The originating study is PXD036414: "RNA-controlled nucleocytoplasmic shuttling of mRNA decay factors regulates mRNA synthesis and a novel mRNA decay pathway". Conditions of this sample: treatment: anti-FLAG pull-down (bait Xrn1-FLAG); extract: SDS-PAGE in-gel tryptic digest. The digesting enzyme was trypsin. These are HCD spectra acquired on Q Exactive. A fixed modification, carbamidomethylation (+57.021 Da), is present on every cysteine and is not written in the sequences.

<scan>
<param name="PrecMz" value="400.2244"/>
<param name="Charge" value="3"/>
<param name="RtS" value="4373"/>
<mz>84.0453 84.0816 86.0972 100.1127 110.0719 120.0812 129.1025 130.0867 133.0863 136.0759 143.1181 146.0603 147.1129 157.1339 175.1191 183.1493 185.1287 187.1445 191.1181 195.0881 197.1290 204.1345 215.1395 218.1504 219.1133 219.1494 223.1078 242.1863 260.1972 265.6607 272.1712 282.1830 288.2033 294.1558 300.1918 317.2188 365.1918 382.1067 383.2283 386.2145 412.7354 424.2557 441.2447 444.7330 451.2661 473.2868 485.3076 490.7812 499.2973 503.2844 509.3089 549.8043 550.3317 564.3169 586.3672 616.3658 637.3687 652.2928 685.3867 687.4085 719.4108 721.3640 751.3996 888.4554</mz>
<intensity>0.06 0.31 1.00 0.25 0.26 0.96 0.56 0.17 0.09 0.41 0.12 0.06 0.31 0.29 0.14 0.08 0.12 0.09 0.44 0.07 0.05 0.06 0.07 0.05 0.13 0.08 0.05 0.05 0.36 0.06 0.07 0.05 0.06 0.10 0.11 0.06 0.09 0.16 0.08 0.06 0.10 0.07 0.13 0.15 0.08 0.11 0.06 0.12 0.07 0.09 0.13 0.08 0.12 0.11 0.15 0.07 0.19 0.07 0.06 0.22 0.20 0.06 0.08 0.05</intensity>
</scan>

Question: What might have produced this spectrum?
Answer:
* AFVGHAIAGDIK [secure, 99%]

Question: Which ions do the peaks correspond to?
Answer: K-NH3 immonium 84.0816; L/I immonium 86.0972; H immonium 110.0719; F immonium 120.0812; y(1)-H2O 129.1025; y(1)-NH3 130.0867; y(1) 147.1129; int AI-CO 157.1339; int AI 185.1287; a(2) 191.1181; int GH 195.0881; b(2) 219.1133; y(2)-H2O 242.1863; y(2) 260.1972; int VGH 294.1558; int VGHA 365.1918; y(8)^2+ 412.7354; y(9)^2+ 441.2447; y(10)^2+ 490.7812; y(5) 503.2844; y(11)^2+ 564.3169; y(6) 616.3658; y(7) 687.4085

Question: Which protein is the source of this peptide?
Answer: Uncharacterized protein YDR514C (YDR514C, Q04408), residues 301 to 312.

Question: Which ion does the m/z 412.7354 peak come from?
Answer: Peak at m/z 412.7354, assigned y(8)^2+: the last 8 residues (HAIAGDIK), charge 2+.

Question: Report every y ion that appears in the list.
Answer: y1, y2, y5, y6, y7, y8, y9, y10 and y11.